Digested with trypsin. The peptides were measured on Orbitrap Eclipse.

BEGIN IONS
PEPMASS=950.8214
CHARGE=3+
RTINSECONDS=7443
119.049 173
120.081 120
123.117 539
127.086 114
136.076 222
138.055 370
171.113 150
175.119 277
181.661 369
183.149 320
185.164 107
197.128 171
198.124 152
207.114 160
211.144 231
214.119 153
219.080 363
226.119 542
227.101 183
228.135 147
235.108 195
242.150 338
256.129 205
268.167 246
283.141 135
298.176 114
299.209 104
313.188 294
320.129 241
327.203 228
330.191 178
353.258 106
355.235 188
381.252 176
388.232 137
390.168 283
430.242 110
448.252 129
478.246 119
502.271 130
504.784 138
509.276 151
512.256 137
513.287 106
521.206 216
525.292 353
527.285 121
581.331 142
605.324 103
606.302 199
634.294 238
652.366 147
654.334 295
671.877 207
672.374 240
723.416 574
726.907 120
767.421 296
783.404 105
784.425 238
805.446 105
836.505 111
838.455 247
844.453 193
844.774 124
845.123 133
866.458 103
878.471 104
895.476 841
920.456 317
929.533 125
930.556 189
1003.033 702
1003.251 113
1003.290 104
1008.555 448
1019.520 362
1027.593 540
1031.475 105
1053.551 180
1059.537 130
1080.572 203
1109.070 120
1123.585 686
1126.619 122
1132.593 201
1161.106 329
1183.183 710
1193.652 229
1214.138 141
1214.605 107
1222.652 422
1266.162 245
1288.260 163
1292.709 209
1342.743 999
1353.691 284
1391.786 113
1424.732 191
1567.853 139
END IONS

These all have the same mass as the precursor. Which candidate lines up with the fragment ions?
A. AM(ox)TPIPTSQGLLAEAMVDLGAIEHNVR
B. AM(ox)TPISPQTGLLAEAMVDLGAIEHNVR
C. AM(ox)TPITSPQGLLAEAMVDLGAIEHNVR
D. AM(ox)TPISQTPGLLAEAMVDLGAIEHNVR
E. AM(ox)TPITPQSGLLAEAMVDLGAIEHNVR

Answer: D

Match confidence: firm
Peaks accounted for:
895.476  y_8
1003.033  y_19++
1123.585  y_10
1008.555  y_9
1222.652  y_11
219.080  b_2
525.292  y_4
1161.106  y_22++
767.421  y_6
654.334  y_5
1353.691  y_12
175.119  y_1
838.455  y_7
268.167  internal PGL
1266.162  y_24++
320.129  b_3
256.129  b_3-CH4SO
844.453  y_24+++
1424.732  y_13
355.235  internal GLLA
1053.551  y_20++
381.252  internal PGLL
581.331  internal PGLLAE
504.784  y_9++
388.232  y_3
512.256  b_5-H2O
527.285  internal PISQT
1109.070  y_21-NH3++
298.176  internal PIS
Likely also present: VAAALPEYMLPAAYVVLDEIPITAHGK (3+), giving b_2 171.113, b_3 242.150, b_4 313.188, b_7 652.366, y_7 723.416, y_8 836.505, y_10 1080.572, y_11 1193.652, y_13 1391.786